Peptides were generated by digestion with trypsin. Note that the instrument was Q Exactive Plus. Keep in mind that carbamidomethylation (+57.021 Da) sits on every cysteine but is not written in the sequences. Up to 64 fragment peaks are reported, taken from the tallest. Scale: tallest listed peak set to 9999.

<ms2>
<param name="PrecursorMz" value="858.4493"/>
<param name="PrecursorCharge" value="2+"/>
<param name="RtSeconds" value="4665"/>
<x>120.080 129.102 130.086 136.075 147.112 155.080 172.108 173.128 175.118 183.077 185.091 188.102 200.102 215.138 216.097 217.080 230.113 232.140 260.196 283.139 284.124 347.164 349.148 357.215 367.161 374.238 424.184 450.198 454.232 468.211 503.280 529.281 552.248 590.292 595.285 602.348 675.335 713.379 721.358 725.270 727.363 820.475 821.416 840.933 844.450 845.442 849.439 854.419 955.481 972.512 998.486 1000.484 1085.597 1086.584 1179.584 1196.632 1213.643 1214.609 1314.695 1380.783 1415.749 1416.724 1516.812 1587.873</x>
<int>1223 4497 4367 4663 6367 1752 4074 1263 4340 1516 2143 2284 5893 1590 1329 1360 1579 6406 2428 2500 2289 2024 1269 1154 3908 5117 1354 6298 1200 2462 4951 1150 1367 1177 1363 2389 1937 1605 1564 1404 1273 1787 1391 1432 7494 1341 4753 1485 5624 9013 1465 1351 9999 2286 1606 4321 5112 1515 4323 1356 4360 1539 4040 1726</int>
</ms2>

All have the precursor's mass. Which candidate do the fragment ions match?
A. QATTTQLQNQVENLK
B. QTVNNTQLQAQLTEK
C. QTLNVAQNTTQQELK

A; QATTTQLQNQVENLK. b and y ions matched to peaks: 12 for A, 2 for B and 3 for C.

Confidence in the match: 0.99
Fragment annotation: y9 at 1085.597, y8 at 972.512, y7 at 844.450, y1 at 147.112, b2 at 200.102, y8-NH3 at 955.481, y3 at 374.238, y10 at 1213.643, y4 at 503.280, precursor-H2O^2 at 849.439, y1-H2O at 129.102, y1-NH3 at 130.086, y12 at 1415.749, y11 at 1314.695, y10-NH3 at 1196.632, a2 at 172.108, b3-H2O at 283.139, y2 at 260.196, y5 at 602.348, b3-NH3 at 284.124, y6-NH3 at 713.379, int(TQ) at 230.113, b2-NH3 at 183.077, b7-NH3 at 727.363, y3-NH3 at 357.215